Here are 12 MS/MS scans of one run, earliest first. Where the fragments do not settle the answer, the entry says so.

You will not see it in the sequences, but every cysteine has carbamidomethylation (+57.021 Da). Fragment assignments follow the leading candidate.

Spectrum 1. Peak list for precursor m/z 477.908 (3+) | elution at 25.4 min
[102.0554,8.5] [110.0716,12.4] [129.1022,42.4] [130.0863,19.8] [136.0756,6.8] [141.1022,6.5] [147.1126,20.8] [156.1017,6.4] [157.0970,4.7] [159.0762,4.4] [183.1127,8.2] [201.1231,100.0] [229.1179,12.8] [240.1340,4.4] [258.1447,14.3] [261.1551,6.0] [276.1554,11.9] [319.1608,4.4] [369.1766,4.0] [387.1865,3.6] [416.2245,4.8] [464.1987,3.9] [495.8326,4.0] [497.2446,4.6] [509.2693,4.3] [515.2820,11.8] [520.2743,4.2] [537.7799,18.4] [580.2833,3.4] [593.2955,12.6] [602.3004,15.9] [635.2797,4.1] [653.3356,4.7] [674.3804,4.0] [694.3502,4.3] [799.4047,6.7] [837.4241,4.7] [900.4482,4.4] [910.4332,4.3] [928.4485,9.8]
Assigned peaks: [(201.1231, "a2"), (129.1022, "y1-H2O"), (147.1126, "y1"), (130.0863, "y1-NH3"), (537.7799, "y9^2"), (602.3004, "y10^2"), (258.1447, "y2-H2O"), (229.1179, "b2"), (593.2955, "y10-H2O^2"), (276.1554, "y2"), (102.0554, "immonium E"), (159.0762, "internal GT"), (509.2693, "y8^2"), (674.3804, "y5"), (387.1865, "y3-H2O")]
Likeliest peptide: DLEGTNQRLEEK [very high]
Mods: none
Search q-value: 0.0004
From protein: Myosin-9 (MYH9, A0A671YF00)
Protein positions: 1405-1416

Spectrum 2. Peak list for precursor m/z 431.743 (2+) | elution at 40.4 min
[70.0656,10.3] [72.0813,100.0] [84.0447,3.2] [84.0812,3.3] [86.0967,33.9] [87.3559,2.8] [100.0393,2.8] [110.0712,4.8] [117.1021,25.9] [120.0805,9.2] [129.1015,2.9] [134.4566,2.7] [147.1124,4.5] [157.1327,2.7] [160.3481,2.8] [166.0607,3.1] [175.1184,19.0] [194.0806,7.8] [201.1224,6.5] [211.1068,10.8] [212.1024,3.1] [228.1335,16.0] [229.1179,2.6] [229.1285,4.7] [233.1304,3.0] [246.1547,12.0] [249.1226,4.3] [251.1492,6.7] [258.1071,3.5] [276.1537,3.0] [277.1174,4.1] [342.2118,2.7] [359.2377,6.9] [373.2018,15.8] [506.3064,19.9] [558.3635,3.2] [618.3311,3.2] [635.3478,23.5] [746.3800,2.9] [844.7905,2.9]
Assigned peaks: [(72.0813, "immonium V"), (86.0967, "immonium L/I"), (635.3478, "y5"), (506.3064, "y4"), (175.1184, "y1"), (228.1335, "b2"), (373.2018, "y6-H2O^2"), (246.1547, "y2"), (211.1068, "b2-NH3"), (120.0805, "immonium F"), (359.2377, "y3"), (229.1285, "y2-NH3"), (249.1226, "internal EF-CO"), (277.1174, "internal EF"), (258.1071, "internal QE"), (84.0447, "immonium E-H2O"), (746.3800, "y6-NH3"), (342.2118, "y3-NH3")]
Likeliest peptide: VQEFLAR [very high]
Mods: none
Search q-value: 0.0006
From protein: UTP--glucose-1-phosphate uridylyltransferase (UGP2, A0A671WT44)
Protein positions: 437-443

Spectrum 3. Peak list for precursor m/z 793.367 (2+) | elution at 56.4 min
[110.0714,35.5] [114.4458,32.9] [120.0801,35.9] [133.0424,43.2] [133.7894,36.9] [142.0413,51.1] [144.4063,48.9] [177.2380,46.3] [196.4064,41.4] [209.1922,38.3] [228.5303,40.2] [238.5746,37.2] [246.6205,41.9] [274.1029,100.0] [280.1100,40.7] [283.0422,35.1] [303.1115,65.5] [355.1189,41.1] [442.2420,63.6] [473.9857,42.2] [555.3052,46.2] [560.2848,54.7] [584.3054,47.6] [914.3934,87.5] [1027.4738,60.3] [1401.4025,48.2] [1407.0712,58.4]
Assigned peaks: [(274.1029, "b3"), (914.3934, "y8"), (1027.4738, "y9"), (560.2848, "y5"), (133.0424, "immonium C(cam)"), (355.1189, "internal GCH"), (110.0714, "immonium H")]
Likeliest peptide: TGDVWLGCHPNAMK [high]
Mods: only the fixed ones
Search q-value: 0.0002
From protein: Paraoxonase (LOC115567495, A0A671TVX3)
Protein positions: 277-290

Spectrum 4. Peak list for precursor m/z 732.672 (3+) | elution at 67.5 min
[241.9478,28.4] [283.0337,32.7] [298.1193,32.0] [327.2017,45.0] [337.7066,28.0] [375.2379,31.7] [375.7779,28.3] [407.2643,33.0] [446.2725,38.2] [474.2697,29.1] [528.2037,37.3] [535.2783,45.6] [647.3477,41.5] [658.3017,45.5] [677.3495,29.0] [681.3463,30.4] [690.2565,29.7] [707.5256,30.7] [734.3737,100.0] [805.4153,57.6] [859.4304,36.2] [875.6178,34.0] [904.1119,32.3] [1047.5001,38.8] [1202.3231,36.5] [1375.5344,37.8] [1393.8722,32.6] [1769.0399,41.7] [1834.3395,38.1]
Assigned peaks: [(734.3737, "y8"), (805.4153, "y9"), (535.2783, "y5"), (658.3017, "y15-NH3^2"), (528.2037, "internal PGNGSD"), (677.3495, "y7")]
Likeliest peptide: VGCFALSEPGNGSDAGAASTTAR [low]

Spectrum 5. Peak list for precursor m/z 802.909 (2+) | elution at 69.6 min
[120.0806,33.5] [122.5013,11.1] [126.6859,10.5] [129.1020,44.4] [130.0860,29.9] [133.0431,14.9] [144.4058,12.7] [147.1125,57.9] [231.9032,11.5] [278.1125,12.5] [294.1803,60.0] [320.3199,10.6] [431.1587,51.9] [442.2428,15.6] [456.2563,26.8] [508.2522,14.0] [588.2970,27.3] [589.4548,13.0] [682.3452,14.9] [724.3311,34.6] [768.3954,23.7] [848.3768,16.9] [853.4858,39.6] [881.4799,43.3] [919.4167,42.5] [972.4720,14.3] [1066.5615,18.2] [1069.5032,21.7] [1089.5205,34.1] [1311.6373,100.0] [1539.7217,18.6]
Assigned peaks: [(1311.6373, "b13"), (294.1803, "y2"), (147.1125, "y1"), (431.1587, "internal PSMD"), (129.1020, "y1-H2O"), (881.4799, "b9"), (853.4858, "a9"), (724.3311, "y6"), (120.0806, "immonium F"), (130.0860, "y1-NH3"), (456.2563, "b4"), (768.3954, "b8")]
Likeliest peptide: IEGRPGASLPSMDFK [high]
Mods: none
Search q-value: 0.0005
From protein: Pyruvate carboxylase (PC, A0A671YZ76)
Protein positions: 981-995

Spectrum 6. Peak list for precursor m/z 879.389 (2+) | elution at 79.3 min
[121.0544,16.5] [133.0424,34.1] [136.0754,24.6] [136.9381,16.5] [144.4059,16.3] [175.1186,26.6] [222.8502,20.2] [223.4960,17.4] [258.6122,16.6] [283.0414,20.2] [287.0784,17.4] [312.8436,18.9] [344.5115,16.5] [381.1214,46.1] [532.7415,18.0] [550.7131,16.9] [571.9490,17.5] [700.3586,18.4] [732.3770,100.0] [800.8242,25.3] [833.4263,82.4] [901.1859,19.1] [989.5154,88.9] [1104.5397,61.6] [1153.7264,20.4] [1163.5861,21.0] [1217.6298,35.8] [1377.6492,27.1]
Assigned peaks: [(732.3770, "y7"), (989.5154, "y10"), (833.4263, "y8"), (1104.5397, "y11"), (381.1214, "b3"), (1217.6298, "y12"), (133.0424, "immonium C(cam)"), (1377.6492, "y13"), (175.1186, "y1"), (136.0754, "immonium Y")]
Likeliest peptide: YGCCLDGVTPAQGFGR [high]
Mods: only the fixed ones
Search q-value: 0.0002
From protein: Papilin b, proteoglycan-like sulfated glycoprotein (paplnb, A0A671WLB3)
Protein positions: 449-464

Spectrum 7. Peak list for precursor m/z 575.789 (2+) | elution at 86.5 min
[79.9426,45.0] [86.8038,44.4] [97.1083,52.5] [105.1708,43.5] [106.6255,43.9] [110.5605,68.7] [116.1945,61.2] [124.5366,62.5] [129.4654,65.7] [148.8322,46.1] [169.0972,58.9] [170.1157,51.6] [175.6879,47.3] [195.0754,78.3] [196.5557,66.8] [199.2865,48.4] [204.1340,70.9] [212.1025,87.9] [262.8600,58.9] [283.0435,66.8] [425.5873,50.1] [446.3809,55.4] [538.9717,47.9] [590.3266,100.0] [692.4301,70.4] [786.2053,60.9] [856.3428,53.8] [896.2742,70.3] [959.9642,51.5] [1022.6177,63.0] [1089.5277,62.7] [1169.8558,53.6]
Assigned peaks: [(590.3266, "y6"), (212.1025, "b2"), (195.0754, "b2-NH3"), (204.1340, "y2")]
Likeliest peptide: NPAFMPFAAGK [high]
Mods: none
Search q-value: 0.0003

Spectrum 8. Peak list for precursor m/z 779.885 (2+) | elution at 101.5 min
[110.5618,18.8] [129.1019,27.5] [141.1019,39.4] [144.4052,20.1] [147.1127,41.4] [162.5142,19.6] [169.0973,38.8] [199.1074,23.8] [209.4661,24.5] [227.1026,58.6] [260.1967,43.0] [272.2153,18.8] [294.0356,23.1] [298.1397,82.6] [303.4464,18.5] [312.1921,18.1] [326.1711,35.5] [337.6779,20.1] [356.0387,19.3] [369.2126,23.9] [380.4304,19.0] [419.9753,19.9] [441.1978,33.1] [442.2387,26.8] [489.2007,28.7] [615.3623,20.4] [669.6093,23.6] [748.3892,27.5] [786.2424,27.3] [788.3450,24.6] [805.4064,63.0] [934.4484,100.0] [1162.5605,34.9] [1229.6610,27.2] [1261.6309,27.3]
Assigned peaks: [(934.4484, "y8"), (298.1397, "b3"), (805.4064, "y7"), (227.1026, "internal PE"), (260.1967, "y2"), (147.1127, "y1"), (141.1019, "a2"), (169.0973, "b2"), (326.1711, "internal PEV"), (1162.5605, "y10"), (441.1978, "internal PEVD"), (489.2007, "internal PEFD"), (748.3892, "y6"), (129.1019, "y1-H2O"), (1261.6309, "y11"), (199.1074, "internal PE-CO")]
Likeliest peptide: APEVDIEGPEFDIK [very high]
Mods: none
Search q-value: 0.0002
From protein: AHNAK nucleoprotein (AHNAK, A0A671VWS5)

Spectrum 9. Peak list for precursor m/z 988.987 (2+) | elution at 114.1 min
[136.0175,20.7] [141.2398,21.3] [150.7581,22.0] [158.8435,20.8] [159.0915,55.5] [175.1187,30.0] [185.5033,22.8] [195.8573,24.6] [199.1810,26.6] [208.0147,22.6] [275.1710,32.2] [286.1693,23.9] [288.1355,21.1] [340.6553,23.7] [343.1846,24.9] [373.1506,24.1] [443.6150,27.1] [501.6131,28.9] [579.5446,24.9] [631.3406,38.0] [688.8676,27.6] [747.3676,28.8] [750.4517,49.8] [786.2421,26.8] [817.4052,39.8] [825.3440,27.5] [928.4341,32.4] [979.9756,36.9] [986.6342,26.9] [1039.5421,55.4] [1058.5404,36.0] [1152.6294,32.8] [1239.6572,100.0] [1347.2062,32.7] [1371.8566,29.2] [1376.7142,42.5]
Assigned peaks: [(1239.6572, "y11"), (159.0915, "immonium W"), (1039.5421, "y9"), (750.4517, "y6"), (1376.7142, "y12"), (979.9756, "prec-H2O^2"), (1152.6294, "y10"), (175.1187, "y1"), (688.8676, "y12^2"), (825.3440, "b7"), (373.1506, "internal WAD")]
Likeliest peptide: EVWADHSISSDTITLFR [high]
Mods: none
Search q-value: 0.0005
From protein: Endoplasmic reticulum resident protein 27 (erp27, A0A671YHN1)
Protein positions: 77-93

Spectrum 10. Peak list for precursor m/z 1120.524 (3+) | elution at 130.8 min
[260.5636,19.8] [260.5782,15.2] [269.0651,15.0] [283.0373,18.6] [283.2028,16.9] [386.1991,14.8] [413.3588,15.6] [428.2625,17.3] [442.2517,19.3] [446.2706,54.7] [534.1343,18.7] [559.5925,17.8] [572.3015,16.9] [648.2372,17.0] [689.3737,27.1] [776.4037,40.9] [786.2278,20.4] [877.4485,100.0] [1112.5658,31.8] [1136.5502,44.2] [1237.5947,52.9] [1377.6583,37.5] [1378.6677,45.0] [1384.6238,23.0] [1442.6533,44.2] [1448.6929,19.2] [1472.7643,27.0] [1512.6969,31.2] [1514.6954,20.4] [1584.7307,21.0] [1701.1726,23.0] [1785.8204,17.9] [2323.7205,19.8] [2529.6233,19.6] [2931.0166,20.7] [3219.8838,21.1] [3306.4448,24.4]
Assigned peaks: [(877.4485, "y8"), (446.2706, "y4"), (1237.5947, "y11"), (1378.6677, "y13-CH4SO M+1"), (1136.5502, "y10"), (776.4037, "y7"), (1377.6583, "y13-CH4SO"), (1112.5658, "b11"), (1512.6969, "y14"), (689.3737, "y6"), (1384.6238, "y12"), (1448.6929, "y14-CH4SO"), (428.2625, "y4-H2O"), (572.3015, "b6"), (386.1991, "b4")]
Likeliest peptide: LGTNVSPVCLAGTNDNYAAGM[+15.9949]TCVTSGWGLTR [high]
Mods: oxidation on M21
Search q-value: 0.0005

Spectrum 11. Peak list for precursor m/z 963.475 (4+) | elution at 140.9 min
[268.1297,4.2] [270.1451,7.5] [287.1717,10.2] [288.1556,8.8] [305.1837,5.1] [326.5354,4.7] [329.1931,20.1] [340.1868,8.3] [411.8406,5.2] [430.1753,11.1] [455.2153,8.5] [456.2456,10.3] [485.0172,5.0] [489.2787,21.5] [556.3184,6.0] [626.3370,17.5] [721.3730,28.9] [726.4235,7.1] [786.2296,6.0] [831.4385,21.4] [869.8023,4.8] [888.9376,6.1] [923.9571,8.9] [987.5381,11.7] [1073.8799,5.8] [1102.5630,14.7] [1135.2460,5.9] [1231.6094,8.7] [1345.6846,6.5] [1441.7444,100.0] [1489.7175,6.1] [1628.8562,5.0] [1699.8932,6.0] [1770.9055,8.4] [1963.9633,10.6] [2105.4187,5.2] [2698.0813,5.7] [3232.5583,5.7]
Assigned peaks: [(1441.7444, "y13"), (721.3730, "y13^2"), (489.2787, "y5"), (626.3370, "y6"), (1102.5630, "y10"), (987.5381, "y9"), (430.1753, "b4-H2O"), (456.2456, "internal PSTGI"), (288.1556, "b3"), (1231.6094, "y11"), (455.2153, "internal PLED"), (340.1868, "internal PLE"), (270.1451, "b3-H2O"), (1135.2460, "y33^3"), (1073.8799, "y31^3")]
Likeliest peptide: SLSCPSTGISEEELGHIGNIAASVPLEDFTIHGGLSR [high]
Mods: only the fixed ones
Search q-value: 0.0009
From protein: 2-oxoglutarate dehydrogenase complex component E1 (ogdh, A0A671YPJ8)
Protein positions: 623-659

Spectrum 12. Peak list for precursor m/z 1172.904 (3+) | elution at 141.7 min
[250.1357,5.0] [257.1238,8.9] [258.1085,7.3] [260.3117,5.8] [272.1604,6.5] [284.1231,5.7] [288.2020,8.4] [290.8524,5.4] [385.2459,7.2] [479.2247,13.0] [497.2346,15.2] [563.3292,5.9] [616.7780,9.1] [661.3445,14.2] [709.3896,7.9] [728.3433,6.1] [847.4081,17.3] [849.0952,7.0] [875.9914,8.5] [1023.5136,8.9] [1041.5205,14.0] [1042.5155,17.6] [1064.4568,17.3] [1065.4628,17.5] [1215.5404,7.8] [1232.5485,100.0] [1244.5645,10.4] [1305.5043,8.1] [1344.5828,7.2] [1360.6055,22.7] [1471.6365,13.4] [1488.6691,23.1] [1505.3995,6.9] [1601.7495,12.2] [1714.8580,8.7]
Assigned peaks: [(1232.5485, "y11"), (1488.6691, "y13"), (1360.6055, "y12"), (1042.5155, "b10 M+1"), (1065.4628, "y9 M+1"), (1064.4568, "y9"), (847.4081, "y7"), (497.2346, "b5-H2O"), (661.3445, "y5"), (1041.5205, "b10"), (1471.6365, "y13-NH3"), (1601.7495, "y14"), (616.7780, "y11^2"), (1023.5136, "b10-H2O"), (257.1238, "internal QQ"), (288.2020, "y2"), (709.3896, "b7-H2O"), (258.1085, "b2"), (385.2459, "internal GTLI"), (272.1604, "internal SAL")]
Likeliest peptide: EQVSALVENAISGQSMGTLIQQPAGCGEQNMIR [high]
Mods: only the fixed ones
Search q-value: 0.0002
From protein: Complement C3-like (LOC115582874, A0A671YQN5)
Protein positions: 983-1015

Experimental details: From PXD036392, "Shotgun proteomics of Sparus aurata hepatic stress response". Taxon: Sparus aurata. Recorded for this sample: material: liver; trial: net handling; time: 45 days. The proteins underwent trypsin digestion. What were the spectra measured on? Q Exactive.